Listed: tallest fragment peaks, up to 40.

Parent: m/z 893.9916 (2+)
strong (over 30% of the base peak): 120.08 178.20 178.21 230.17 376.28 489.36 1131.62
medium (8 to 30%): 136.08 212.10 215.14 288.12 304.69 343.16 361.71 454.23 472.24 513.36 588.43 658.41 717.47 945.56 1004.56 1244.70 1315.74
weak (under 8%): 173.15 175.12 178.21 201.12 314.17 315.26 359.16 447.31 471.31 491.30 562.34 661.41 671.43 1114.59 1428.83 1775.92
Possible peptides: {"ASAELALGENNEVLK[+229.1629]": "secure"}
Formula: C74[13C]4H132N19[15N]O27
Theoretical neutral mass: 1785.9675 Da
Bonds covered: 9 of 14
Protein match: Aspartate aminotransferase, mitochondrial (Got2, P05202)
Location: 108-122
Taxon: Mus musculus
Observed mass: 1785.969 Da
Order not fixed by the main ion series: A1-E4, G8-E9
What each peak is: 376.28 y(1); 489.36 y(2); 588.43 y(3); 717.47 y(4); 945.56 y(6); 1131.62 y(8); 1244.70 y(9); 1315.74 y(10); 1428.83 y(11); 359.16 b(4); 472.24 b(5); 1114.59 y(8)-NH3; 212.10 b(3)-H2O; 454.23 b(5)-H2O; 288.12 internal SAE; 314.17 internal AEL; 343.16 internal NEV; 230.17 whole tag

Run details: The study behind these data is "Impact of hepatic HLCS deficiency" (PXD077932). Organism(s): Mus musculus. Sample details: run type: fraction series; material: liver; genotype: Hlcs floxed; time: 24 h fasted; tmt mix: eGFP-injected control and iCre-injected Hlcs liver knockout; fraction: 11. Proteins were proteolysed with trypsin. Spectra were acquired by HCD fragmentation; the instrument was Orbitrap Fusion Lumos.